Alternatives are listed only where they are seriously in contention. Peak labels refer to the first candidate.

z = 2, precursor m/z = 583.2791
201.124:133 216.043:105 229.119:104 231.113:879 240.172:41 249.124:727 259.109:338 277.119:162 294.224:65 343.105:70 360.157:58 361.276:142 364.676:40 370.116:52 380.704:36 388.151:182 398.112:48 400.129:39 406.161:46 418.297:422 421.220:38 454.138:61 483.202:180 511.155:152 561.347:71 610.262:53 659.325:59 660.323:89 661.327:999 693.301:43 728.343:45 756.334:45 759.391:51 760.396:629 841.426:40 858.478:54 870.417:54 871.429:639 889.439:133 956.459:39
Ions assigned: y3 (361.276) | y4 (418.297) | y5 (661.327) | y6 (760.396) | y6++ (380.704) | y7 (889.439) | b2 (277.119) | b3 (406.161) | y7-H2O (871.429) | b2-H2O (259.109) | b3-H2O (388.151) | a2 (249.124) | internal-EV-CO (201.124) | internal-EV (229.119) | internal-VY[Phospho] (343.105) | internal-Y[Phospho]GP (398.112) | internal-VY[Phospho]G (400.129) | imm(Y(ph)) (216.043)
Suggested sequence: EFEVY[Phospho]GPIK[Label:2H(4)]
Confidence in the match: very strong, 99%
Modified residues: phosphorylation on Y5 and a SILAC label on K9; Chemical formula: C52H73[2H]4N10O18P; Mass error: +2.6 ppm; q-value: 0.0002; From protein: U1 small nuclear ribonucleoprotein 70 kDa (SNRNP70, P08621); Location: 122-130; Taxon: Homo sapiens; Observed mass: 1164.544 Da

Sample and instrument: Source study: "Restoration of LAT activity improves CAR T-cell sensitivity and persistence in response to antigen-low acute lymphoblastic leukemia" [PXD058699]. Sample: Homo sapiens. Sample conditions: strain: Jurkat (CD22BBz CAR clone) co-incubated with NALM6; material: cells; time: 15 min co-incubation; extract: phosphopeptides (TiO2 and Fe-NTA enrichment); fraction: high pH fraction 11. The proteins had been digested by trypsin. Instrument = Q Exactive HF-X; fragmentation = HCD.